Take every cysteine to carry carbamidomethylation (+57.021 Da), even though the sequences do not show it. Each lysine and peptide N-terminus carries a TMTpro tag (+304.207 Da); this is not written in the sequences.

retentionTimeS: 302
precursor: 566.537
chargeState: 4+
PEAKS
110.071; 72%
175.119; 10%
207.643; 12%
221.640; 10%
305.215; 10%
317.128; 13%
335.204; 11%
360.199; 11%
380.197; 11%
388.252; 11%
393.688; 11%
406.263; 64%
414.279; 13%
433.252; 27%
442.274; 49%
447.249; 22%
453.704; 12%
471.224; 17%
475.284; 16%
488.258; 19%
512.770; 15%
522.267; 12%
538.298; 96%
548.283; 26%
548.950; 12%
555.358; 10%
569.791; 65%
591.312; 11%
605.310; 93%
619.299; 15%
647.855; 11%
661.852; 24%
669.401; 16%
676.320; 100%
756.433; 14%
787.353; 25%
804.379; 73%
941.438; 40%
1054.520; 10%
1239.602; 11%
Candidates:
1. HLNSHMNALHQGMQANR, probability 0.99
Modified residues: only the fixed ones
Explained intensity: 72%
Bond coverage: 15 of 16
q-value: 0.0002
Source protein: Glucose-6-phosphate 1-dehydrogenase X (G6pdx, Q00612)
Taxon: Mus musculus
Observed mass: 2262.119 Da
Order not shown by the fragments: A15-N16
Identified fragments: 110.071: immonium H | 175.119: y1 | 221.640: b1(2+) | 305.215: whole tag | 317.128: int. MNA | 335.204: b3(2+) | 360.199: y3 | 380.197: b7(3+) | 414.279: a1 | 442.274: b1 | 447.249: b5(2+) | 471.224: y8(2+) | 488.258: y4 | 512.770: b6(2+) | 548.950: b12(3+) | 555.358: b2 | 569.791: b7(2+) | 605.310: b8(2+) | 619.299: y5 | 661.852: b9(2+) | 669.401: b3 | 676.320: y6 | 756.433: b4 | 787.353: y7-NH3 | 804.379: y7 | 941.438: y8 | 1054.520: y9 | 1239.602: y11

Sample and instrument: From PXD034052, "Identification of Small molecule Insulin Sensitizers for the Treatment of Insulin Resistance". Source species: Mus musculus. Experimental condition: multiplex: pooled TMTpro-16plex channels of mixed experimental conditions. Enzyme used for proteolysis: trypsin. Instrument: Orbitrap Eclipse; fragmentation: HCD.